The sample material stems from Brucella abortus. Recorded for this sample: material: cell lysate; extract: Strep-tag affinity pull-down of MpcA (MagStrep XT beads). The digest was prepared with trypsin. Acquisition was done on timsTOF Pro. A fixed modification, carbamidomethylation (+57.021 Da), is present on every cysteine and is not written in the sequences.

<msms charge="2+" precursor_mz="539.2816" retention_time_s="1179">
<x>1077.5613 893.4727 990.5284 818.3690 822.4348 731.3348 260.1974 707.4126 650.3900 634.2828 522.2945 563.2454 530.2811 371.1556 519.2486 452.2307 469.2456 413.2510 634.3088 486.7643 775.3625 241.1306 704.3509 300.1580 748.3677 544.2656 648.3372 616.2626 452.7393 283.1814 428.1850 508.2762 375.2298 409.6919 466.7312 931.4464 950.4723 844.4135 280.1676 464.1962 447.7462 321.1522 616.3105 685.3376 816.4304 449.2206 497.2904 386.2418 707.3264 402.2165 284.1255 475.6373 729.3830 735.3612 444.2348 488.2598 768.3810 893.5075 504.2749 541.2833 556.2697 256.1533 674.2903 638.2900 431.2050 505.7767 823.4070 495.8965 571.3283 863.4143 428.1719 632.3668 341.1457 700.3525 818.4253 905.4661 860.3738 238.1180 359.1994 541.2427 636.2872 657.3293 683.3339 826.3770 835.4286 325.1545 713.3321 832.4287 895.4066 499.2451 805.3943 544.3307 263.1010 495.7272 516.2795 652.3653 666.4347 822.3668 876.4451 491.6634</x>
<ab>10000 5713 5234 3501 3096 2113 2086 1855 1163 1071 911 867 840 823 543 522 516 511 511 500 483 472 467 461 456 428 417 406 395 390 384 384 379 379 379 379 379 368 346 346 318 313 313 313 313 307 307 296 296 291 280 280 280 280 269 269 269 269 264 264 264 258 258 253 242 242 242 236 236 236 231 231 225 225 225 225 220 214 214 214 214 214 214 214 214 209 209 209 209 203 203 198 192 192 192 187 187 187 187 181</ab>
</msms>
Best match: SPADGKFDLK
Certainty: 99%
Next best: -
PTMs: none; Formula: C48H76N12O16; Mass error: -1.5 ppm; Bond coverage: 9 of 9; Organism: Brucella abortus
Peak identities:
ion	m/z
b3-18	238.1180
y2	260.1974
FD internal	263.1010
PAD internal	284.1255
PADG internal	341.1457
b4	371.1556
y3	375.2298
b8^2	409.6919
b5	428.1719
y9-18^2	486.7643
y4-18	504.2749
y4	522.2945
precursor-18^2	530.2811
b6	556.2697
PADGKF internal	616.3105
y5-18	632.3668
y5	650.3900
b7-18	685.3376
y6	707.4126
b8	818.3690
y7	822.4348
y8-17	876.4451
y8	893.4727
b9	931.4464
y9	990.5284
precursor	1077.5613